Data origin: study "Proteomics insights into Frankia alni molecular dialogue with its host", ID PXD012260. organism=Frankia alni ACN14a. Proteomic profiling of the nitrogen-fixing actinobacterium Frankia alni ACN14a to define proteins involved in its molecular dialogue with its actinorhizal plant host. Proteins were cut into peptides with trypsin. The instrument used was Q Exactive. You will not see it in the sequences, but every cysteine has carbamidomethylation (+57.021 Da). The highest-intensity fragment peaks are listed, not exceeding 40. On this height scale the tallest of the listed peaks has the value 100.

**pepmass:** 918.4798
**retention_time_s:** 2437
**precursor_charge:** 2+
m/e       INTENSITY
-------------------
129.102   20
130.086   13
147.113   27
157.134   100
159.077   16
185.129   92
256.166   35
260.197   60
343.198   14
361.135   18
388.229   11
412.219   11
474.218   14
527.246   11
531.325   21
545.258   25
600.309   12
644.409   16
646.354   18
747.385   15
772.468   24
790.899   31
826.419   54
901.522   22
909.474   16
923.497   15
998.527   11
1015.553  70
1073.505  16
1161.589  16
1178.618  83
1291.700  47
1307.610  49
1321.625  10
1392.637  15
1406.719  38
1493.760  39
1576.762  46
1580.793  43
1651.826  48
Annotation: y1+ +K (147.11); y2+ +L (260.20); y4+ +RD (531.33); y5+ +L (644.41); y6+ +Q (772.47); y8+ +NE (1015.55); y9+ +Y (1178.62); y10+ +L (1291.70); y10++ (646.35); y11+ +D (1406.72); y12+ +S (1493.76); y12++ (747.39); y13+ +S (1580.79); y13++ (790.90); y14+ +A (1651.83); y14++ (826.42); b2+ +AI (185.13); b3+ +A (256.17); b4+ +S (343.20); b6+ +SD (545.26); b14+ (1576.76); y1-H2O+ (129.10); y1-NH3+ (130.09); y8-NH3+ (998.53); y9-NH3+ (1161.59); b5-H2O+ (412.22); b6-H2O+ (527.25); a2+ (157.13); precursor-H2O++ (909.47); internal AS (159.08); internal ASSD (361.14)
Suggested sequence: AIASSDLYNEQLRDLK
Estimated confidence: confident, 99%
Molecular formula: C79H130N22O28
Precursor error: +1.4 ppm
From protein: Transaldolase (tal, Q0RH18)
Precursor neutral mass: 1834.945 Da